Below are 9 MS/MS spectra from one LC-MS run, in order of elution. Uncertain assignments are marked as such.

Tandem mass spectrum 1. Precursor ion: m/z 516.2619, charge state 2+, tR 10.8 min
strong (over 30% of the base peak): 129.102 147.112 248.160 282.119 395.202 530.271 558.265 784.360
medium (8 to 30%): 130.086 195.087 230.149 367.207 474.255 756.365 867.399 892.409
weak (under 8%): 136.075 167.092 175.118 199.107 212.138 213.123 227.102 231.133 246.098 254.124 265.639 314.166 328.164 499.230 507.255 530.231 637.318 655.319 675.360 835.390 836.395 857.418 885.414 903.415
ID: [+57.0215]-SHLYPETK
Confidence in the match: 40%
Next best: SH[+57.0215]LYPETK (30%)
Fragment assignments for the leading candidate: 558.265 b4+, 248.160 y2+, 784.360 b6+, 282.119 b2+, 530.271 a4+, 129.102 y1-H2O+, 395.202 b3+, 147.112 y1+, 130.086 y1-NH3+, 756.365 a6+, 230.149 y2-H2O+, 367.207 a3+, 474.255 y4+, 867.399 b7-H2O+, 227.102 PE internal, 254.124 a2+, 507.255 precursor-H2O++, 655.319 b5+, 637.318 y5+, 885.414 b7+, 136.075 immonium Y, 328.164 b5++, 199.107 PE-CO internal, 231.133 y2-NH3+, 857.418 a7+

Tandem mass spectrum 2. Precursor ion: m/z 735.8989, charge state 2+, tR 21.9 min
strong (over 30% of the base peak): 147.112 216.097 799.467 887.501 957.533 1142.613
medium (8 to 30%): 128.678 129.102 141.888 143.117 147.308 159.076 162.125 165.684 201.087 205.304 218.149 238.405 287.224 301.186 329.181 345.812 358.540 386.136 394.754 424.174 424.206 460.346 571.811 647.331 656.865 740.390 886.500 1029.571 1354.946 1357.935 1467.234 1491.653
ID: SAGINAASPNKELAK
Confidence in the match: 99%
Mods: none
Formula: C62H107N19O22
Matched intensity: 53%
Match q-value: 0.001
Species: Escherichia coli
Fragment assignments: 216.097 b3+, 957.533 y9+, 1142.613 y11+, 147.112 y1+, 799.467 y7+, 301.186 a4+, 218.149 y2+, 886.500 y8+, 129.102 y1-H2O+, 571.811 y11++, 656.865 y13++, 329.181 b4+, 159.076 b2+

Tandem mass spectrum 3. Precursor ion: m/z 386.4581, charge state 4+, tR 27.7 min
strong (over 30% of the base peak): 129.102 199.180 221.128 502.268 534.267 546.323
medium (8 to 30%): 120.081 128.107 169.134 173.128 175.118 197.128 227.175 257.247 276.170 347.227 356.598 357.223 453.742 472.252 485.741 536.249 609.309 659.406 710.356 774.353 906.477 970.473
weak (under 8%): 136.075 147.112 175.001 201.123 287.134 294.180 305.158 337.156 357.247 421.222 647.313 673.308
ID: VTFKPPVTHDM[+15.9949]VR
Confidence in the match: 99%
Mods: oxidation on M11
Formula: C69H111N19O19S
Matched intensity: 45%
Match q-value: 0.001
Species: Saccharomyces cerevisiae
Fragment assignments: 534.267 y9++, 502.268 y9-CH4SO++, 485.741 y8++, 453.742 y8-CH4SO++, 906.477 y8-CH4SO+, 710.356 y6-CH4SO+, 120.081 immonium F, 357.223 y3-CH4SO+, 175.118 y1+, 609.309 y5-CH4SO+, 970.473 y8+, 173.128 a2+, 774.353 y6+, 472.252 y4-CH4SO+, 536.249 y4+, 421.222 y3+, 337.156 y5++, 305.158 y5-CH4SO++, 673.308 y5+, 647.313 PPVTHD internal, 201.123 b2+, 294.180 PPV internal

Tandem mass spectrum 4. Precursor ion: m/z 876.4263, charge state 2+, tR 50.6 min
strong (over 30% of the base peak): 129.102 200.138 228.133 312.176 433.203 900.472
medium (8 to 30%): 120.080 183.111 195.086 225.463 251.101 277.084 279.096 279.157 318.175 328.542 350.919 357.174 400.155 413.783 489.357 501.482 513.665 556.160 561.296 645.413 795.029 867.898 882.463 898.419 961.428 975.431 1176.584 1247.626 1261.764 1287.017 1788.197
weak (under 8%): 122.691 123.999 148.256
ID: NLEM[+15.9949]AFEPEIKDNGK selected as M+1
Confidence in the match: 90%
Mods: oxidation on M4
Formula: C75H119N19O27S
Matched intensity: 56%
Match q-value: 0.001
Species: Saccharomyces cerevisiae
Fragment assignments: 900.472 y8+, 200.138 a2+, 129.102 y1-H2O+, 433.203 y4+, 228.133 b2+, 1176.584 y10+, 357.174 b3+, 318.175 y3+, 882.463 y8-H2O+, 120.080 immonium F, 561.296 y5+, 1247.626 y11+, 277.084 EM[+15.9949] internal

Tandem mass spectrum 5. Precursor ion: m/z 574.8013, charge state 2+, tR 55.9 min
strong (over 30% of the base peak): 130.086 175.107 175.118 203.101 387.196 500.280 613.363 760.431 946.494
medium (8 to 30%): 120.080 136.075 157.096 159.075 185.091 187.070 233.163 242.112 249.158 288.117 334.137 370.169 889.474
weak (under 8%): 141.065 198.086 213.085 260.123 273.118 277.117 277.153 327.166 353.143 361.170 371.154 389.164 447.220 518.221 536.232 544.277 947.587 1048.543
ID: TTGEFILPDR
Confidence in the match: 99%
Mods: none
Formula: C51H81N13O17
Matched intensity: 84%
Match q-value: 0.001
Species: Saccharomyces cerevisiae
Fragment assignments: 946.494 y8+, 760.431 y6+, 500.280 y4+, 613.363 y5+, 387.196 y3+, 175.107 a2+, 175.118 y1+, 203.101 b2+, 370.169 y3-NH3+, 242.112 b3-H2O+, 185.091 b2-H2O+, 120.080 immonium F, 334.137 GEF internal, 889.474 y7+, 187.070 GE internal, 159.075 TG internal, 288.117 TGE internal, 361.170 a4+, 371.154 b4-H2O+, 447.220 GEFI internal, 536.232 b5+, 260.123 b3+, 277.117 EF internal, 389.164 b4+, 518.221 b5-H2O+, 141.065 TG-H2O internal, 213.085 PD internal, 273.118 y2-NH3+

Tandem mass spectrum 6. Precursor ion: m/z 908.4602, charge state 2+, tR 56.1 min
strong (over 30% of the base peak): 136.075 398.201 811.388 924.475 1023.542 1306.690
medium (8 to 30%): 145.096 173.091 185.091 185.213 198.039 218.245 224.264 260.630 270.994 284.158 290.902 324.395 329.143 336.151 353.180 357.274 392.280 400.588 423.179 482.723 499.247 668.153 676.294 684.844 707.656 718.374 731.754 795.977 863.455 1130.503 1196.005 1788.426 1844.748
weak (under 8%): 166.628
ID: TAYSSPSVVLPSQTPD[-18.0106]GK
Confidence in the match: 85%
Mods: dehydration on D16
Formula: C80H126N20O28
Matched intensity: 65%
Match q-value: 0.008
Species: Saccharomyces cerevisiae
Fragment assignments: 811.388 y8+, 1306.690 y13+, 398.201 y4+, 136.075 immonium Y, 924.475 y9+, 1023.542 y10+, 336.151 b3+, 499.247 y5+, 284.158 PSV internal, 676.294 b7-H2O+, 145.096 a2+, 173.091 b2+, 423.179 b4+, 185.091 SP internal

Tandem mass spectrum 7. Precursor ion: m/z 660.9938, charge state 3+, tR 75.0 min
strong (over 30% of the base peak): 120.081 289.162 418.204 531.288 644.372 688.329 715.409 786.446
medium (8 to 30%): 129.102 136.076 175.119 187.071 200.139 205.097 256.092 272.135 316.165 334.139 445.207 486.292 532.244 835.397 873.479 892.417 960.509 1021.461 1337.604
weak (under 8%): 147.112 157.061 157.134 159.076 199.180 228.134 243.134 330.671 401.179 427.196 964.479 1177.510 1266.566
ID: KSED[-18.0106]FVFGESSAALLENR
Confidence in the match: 65%
Next best: KSE[-18.0106]DFVFGESSAALLENR (15%); KS[-18.0106]EDFVFGESSAALLENR (10%)
Species: Saccharomyces cerevisiae
Fragment assignments for the leading candidate: 531.288 y4+, 715.409 y6+, 644.372 y5+, 418.204 y3+, 120.081 immonium F, 289.162 y2+, 688.329 b6+, 786.446 y7+, 960.509 y9+, 873.479 y8+, 835.397 b7+, 175.119 y1+, 187.071 GE internal, 1021.461 b9+, 1337.604 b13+, 272.135 y2-NH3+, 892.417 b8+, 334.139 FGE internal, 205.097 FG internal, 159.076 SA internal, 243.134 LE internal, 401.179 y3-NH3+, 1266.566 b12+, 1177.510 b11-H2O+

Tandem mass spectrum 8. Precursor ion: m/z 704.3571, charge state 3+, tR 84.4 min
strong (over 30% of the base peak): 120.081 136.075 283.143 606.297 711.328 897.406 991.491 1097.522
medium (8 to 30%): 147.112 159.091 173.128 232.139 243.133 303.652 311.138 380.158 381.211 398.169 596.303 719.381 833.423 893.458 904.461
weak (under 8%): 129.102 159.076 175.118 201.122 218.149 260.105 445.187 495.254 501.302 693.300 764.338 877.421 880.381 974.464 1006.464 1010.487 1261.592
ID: VC[+57.0215]FTQGALEISANLPNYGR selected as M+1
Confidence in the match: 90%
Mods: carbamidomethylation on C2
Formula: C92H144N26O29S
Matched intensity: 48%
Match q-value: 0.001
Species: Saccharomyces cerevisiae
Fragment assignments: 606.297 y5+, 120.081 immonium F, 136.075 immonium Y, 991.491 y9+, 833.423 y7+, 719.381 y6+, 243.133 LE internal, 303.652 y5++, 904.461 y8+, 173.128 IS-CO internal, 232.139 y2+, 877.421 b8+, 764.338 b7+, 175.118 y1+, 201.122 IS internal, 260.105 b2+, 159.076 SA internal, 693.300 b6+, 1006.464 b9+, 974.464 y9-NH3+

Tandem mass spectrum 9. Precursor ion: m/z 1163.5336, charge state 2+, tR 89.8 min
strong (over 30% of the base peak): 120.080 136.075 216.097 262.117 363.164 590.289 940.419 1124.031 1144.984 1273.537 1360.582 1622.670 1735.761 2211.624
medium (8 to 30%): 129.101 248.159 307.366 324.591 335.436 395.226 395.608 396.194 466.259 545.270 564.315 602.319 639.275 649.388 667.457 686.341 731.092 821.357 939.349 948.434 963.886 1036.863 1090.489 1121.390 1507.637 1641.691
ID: TNFNLLDFSTDNDSSTSAFTK selected as M+1
Confidence in the match: 99%
Mods: none
Formula: C100H149N25O39
Matched intensity: 53%
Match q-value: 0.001
Species: Saccharomyces cerevisiae
Fragment assignments: 216.097 b2+, 1622.670 y15+, 1360.582 y13+, 120.080 immonium F, 1735.761 y16+, 262.117 NF internal, 590.289 b5+, 363.164 b3+, 1273.537 y12+, 395.226 y3+, 1507.637 y14+, 686.341 b6-NH3+, 248.159 y2+, 948.434 b8-NH3+, 466.259 y4+, 129.101 y1-H2O+

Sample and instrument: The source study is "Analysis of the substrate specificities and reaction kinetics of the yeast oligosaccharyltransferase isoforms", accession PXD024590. Origin (species): Saccharomyces cerevisiae. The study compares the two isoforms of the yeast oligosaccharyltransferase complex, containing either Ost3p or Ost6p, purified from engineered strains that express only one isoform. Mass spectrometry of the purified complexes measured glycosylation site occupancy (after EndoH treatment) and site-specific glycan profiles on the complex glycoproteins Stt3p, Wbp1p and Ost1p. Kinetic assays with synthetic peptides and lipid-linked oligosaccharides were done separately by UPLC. Proteolysis: trypsin. How were the spectra acquired? On Q Exactive, using HCD.